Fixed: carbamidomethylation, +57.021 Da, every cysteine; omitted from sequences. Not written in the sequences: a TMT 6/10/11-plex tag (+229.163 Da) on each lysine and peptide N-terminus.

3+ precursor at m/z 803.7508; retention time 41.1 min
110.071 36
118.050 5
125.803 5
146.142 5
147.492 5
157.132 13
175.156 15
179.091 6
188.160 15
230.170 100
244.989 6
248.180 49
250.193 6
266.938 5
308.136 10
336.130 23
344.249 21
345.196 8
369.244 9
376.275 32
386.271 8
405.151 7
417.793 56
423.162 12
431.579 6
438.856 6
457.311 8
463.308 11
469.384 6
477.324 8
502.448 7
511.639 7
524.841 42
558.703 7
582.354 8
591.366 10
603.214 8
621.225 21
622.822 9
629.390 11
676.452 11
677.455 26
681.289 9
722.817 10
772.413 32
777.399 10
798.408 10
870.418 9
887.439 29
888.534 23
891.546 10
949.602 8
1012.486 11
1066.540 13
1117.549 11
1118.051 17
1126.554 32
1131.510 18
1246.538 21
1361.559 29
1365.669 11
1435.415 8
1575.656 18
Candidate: RAAEDDEDDDVDTKK [99%]
Mods: only the fixed ones
Elemental formula: C91[13C]12H168N23[15N]3O39
Calculated monoisotopic mass: 2408.2276 Da
Precursor error: +1.2 ppm
Intensity explained: 43%
Cleavages seen: 10 of 14
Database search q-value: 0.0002
Source protein: Prothymosin alpha (PTMA, P06454)
Location: 90-104
Residues the ladder does not order: A3-D5, E7-D8, T13-K14
Assignments:
  376.28 y1
  417.79 y3^2
  949.60 y4
  524.84 y5^2
  582.35 y6^2
  1012.49 y14^2
  386.27 b1
  457.31 b2
  772.41 b5
  887.44 b6
  1131.51 b8
  1246.54 b9
  1361.56 b10
  681.29 b10^2
  1575.66 b12
  870.42 b6-NH3
  230.17 intact tag

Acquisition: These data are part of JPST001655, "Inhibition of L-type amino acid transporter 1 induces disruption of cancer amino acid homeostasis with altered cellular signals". Organism(s): Homo sapiens. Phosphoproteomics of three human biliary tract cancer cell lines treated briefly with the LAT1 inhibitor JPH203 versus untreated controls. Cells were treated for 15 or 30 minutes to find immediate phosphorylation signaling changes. Sample details: material: biliary tract cancer cells; strain: KKU-100; time: 30 min; extract: Fe(III)-IMAC phosphopeptide enrichment. Digestion was done with trypsin. The peptides were measured on Q Exactive.